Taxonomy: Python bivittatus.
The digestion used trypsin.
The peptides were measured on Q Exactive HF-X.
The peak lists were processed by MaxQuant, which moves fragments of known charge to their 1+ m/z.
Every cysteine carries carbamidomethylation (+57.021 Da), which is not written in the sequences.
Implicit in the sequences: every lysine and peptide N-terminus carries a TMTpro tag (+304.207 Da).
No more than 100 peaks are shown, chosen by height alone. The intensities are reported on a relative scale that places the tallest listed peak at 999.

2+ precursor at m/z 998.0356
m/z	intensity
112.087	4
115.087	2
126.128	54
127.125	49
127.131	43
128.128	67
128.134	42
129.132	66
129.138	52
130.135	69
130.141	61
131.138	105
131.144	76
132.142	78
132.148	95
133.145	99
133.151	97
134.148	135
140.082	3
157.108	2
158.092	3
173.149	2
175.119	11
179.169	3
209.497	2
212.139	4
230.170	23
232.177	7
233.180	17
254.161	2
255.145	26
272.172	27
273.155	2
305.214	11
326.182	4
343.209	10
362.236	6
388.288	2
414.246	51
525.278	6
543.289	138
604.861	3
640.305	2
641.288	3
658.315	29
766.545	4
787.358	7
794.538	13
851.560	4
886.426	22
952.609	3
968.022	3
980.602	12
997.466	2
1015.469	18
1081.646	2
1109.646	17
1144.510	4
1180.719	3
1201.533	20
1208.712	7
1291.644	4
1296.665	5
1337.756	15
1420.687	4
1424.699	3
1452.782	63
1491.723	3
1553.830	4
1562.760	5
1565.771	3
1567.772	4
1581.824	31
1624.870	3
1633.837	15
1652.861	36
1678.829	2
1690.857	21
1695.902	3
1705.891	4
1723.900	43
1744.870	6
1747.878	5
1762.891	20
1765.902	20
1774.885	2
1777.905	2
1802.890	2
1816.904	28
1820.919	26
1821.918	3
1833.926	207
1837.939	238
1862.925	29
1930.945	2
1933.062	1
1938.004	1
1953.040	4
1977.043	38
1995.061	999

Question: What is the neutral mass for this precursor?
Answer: 1994.057 Da, the result of (m/z minus 1.00728) times 2.

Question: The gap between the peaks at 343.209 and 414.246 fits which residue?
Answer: Gap: 71.037 | Match: alanine (A) | Residue mass: 71.037

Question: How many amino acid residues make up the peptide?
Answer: The peptide has 13 residues.

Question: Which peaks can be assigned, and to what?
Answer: 175.119 (y(1) +R), 272.172 (y(2) +P), 343.209 (y(3) +A), 414.246 (y(4) +A), 543.289 (y(5) +E), 658.315 (y(6) +D), 787.358 (y(7) +E), 886.426 (y(8) +V), 1015.469 (y(9) +E), 1144.510 (y(10) +E), 1201.533 (y(11) +G), 1633.837 (y(12) +K), 362.236 (b(1) +G), 794.538 (b(2) +K), 851.560 (b(3) +G), 980.602 (b(4) +E), 1109.646 (b(5) +E), 1208.712 (b(6) +V), 604.861 (b(6)++), 1337.756 (b(7) +E), 1452.782 (b(8) +D), 1581.824 (b(9) +E), 1652.861 (b(10) +A), 1723.900 (b(11) +A), 157.108 (y(1)-H2O), 158.092 (y(1)-NH3), 254.161 (y(2)-H2O), 255.145 (y(2)-NH3), 326.182 (y(3)-NH3), 525.278 (y(5)-H2O), 640.305 (y(6)-H2O), 641.288 (y(6)-NH3), 1705.891 (b(11)-H2O), 766.545 (a(2)), 952.609 (a(4)), 1081.646 (a(5)), 1180.719 (a(6)), 1553.830 (a(9)), 1624.870 (a(10)), 1695.902 (a(11)), 1995.061 (p), 112.087 (immonium R-NH3), 305.214 (tag ion), 126.128 (reporter ion), 127.125 (reporter ion), 127.131 (reporter ion), 128.128 (reporter ion), 128.134 (reporter ion), 129.132 (reporter ion), 129.138 (reporter ion), 130.135 (reporter ion), 130.141 (reporter ion), 131.138 (reporter ion), 131.144 (reporter ion), 132.142 (reporter ion), 132.148 (reporter ion), 133.145 (reporter ion), 133.151 (reporter ion), 134.148 (reporter ion)

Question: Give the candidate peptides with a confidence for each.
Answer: GKGEEVEDEAAPR
Est. probability: 0.99

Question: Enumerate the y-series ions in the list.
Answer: y1, y2, y3, y4, y5, y6, y7, y8, y9, y10, y11 and y12.

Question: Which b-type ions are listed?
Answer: b1, b2, b3, b4, b5, b6, b7, b8, b9, b10 and b11.